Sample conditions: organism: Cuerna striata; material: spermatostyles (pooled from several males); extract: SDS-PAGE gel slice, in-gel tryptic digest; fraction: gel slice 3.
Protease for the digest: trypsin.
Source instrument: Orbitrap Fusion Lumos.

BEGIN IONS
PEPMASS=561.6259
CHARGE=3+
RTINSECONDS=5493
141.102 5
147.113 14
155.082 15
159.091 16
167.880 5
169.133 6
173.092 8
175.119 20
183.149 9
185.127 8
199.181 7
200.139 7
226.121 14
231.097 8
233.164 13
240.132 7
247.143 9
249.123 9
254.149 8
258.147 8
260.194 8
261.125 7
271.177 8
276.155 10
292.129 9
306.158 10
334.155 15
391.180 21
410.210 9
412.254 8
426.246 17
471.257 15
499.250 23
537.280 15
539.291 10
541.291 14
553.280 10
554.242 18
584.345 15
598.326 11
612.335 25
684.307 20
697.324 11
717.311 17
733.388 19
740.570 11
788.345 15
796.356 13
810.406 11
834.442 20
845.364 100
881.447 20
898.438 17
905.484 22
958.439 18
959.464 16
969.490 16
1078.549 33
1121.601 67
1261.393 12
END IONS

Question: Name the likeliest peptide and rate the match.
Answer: IAEGAGLILGAYYDEK
Conf.: confident
Not ruled out: n/a

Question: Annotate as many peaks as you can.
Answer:
845.364 y7+
612.335 b7+
499.250 b6+
391.180 y3+
958.439 y8+
554.242 y4+
717.311 y5+
788.345 y6+
471.257 a6+
147.113 y1+
276.155 y2+
292.129 GAY internal
258.147 y2-H2O+
185.127 b2+

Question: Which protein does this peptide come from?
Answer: Uncharacterized protein (g.36718, A0A1B6GTQ0, Cuerna arida), residues 57 to 72.